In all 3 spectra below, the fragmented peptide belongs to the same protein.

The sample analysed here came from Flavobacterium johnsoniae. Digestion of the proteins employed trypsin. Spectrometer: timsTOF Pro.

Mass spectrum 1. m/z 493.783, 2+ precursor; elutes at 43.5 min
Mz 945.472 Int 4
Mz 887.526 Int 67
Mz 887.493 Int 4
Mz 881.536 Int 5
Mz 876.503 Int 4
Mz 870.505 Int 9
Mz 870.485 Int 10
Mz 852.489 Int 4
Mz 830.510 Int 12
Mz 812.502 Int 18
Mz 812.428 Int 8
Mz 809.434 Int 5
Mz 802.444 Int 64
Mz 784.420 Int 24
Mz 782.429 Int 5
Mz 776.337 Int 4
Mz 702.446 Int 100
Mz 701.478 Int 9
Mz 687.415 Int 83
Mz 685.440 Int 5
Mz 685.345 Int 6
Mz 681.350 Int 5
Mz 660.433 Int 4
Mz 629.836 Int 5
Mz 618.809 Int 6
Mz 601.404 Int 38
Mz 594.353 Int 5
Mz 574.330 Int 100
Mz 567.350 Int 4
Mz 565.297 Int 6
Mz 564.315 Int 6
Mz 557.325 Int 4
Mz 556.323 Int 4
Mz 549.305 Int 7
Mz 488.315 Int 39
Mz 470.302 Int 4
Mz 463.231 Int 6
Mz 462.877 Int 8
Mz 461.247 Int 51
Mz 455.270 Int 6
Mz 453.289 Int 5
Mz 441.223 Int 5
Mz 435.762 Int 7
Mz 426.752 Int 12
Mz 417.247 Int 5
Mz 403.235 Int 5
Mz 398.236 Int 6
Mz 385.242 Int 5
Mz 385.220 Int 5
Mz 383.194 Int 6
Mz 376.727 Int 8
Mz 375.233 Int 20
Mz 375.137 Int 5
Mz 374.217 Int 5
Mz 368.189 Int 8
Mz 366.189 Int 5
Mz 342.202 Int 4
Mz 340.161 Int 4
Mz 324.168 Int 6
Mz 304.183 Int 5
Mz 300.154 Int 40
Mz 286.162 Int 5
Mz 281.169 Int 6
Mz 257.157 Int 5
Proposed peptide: ALDIISAQR, probability 99%
Ion assignments:
ion	m/z
y5	574.330
y6	687.415
y7	802.444
y4	461.247
b3	300.154
y7-H2O	784.420
internal IISA	385.242
y3	374.217
internal LDI	342.202
y5-H2O	556.323
Probably co-isolated: VGQTLLTVR, 2+, precursor 493.80. Ions: y3 375.233, y5 601.404, y7 830.510, y8 887.526

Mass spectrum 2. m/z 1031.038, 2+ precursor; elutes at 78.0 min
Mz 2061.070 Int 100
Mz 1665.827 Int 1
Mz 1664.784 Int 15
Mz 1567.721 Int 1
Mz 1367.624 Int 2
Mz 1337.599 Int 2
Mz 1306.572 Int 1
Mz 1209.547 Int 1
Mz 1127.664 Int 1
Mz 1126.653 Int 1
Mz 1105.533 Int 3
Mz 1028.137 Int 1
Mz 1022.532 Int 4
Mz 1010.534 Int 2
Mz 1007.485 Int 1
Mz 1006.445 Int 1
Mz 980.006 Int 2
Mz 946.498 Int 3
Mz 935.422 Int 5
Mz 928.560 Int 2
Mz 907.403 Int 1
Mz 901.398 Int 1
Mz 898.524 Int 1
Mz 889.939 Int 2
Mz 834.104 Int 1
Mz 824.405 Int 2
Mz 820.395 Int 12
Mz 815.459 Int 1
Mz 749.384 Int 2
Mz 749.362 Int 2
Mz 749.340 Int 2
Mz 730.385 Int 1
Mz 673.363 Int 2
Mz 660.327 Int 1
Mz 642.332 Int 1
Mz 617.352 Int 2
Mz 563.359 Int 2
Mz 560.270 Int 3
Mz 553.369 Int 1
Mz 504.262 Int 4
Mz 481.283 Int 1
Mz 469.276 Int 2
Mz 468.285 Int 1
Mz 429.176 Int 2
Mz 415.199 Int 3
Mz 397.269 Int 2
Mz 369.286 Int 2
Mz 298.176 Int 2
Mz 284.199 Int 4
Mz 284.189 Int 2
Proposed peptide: LGLLPSLDFVADASGTHYGK, probability 99%
Ion assignments:
ion	m/z
precursor	2061.070
y16	1664.784
y8	820.395
y9	935.422
b3	284.199
y4	504.262
precursor-NH3²⁺	1022.532
internal PSLDF	560.270
y11	1105.533
y7	749.362
internal LPS	298.176
b6-H2O	563.359
y13	1367.624
y10	1006.445
y15	1567.721
b11	1126.653

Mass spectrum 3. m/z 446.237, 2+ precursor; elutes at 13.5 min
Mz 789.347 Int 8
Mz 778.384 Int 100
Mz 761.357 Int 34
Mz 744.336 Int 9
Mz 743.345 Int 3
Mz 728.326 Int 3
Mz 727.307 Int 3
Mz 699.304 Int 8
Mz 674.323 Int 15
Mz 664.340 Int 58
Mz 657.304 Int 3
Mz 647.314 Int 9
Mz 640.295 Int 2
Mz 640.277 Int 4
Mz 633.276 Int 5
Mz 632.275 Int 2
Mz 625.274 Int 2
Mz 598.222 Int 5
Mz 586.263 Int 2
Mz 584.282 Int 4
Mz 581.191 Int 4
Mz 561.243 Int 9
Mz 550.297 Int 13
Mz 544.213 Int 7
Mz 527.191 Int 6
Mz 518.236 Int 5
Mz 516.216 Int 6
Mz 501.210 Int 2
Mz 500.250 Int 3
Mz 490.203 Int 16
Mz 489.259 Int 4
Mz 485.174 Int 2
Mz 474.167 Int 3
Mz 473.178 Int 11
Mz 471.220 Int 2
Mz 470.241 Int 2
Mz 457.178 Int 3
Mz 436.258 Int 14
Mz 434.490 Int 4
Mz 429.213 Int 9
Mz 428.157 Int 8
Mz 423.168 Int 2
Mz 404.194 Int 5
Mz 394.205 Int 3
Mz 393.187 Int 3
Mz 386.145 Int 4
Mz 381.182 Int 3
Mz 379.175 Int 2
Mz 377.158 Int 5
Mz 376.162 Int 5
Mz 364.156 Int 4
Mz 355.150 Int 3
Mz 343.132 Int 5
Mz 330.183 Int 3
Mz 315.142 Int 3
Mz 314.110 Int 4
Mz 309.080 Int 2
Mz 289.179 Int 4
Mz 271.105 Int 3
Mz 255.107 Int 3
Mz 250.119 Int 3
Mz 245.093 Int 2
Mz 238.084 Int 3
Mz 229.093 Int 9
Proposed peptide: INNNFAAK, probability 99%
Ion assignments:
ion	m/z
y7	778.384
y6	664.340
y7-NH3	761.357
internal NNNF	490.203
b6	674.323
y4	436.258
y5	550.297
internal NN	229.093
y6-NH3	647.314
internal NFAA	404.194
internal NNF	376.162
y7-NH3²⁺	381.182
b6-NH3	657.304
b5-NH3	586.263

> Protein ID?
Efflux transporter, outer membrane factor (OMF) lipoprotein, NodT family (SAMN05444388_104346, A0A1M5MXX9).

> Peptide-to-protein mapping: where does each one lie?
INNNFAAK (25-32), LGLLPSLDFVADASGTHYGK (99-118), ALDIISAQR (221-229).

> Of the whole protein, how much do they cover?
Covered: 37 of 484 residues = 8%.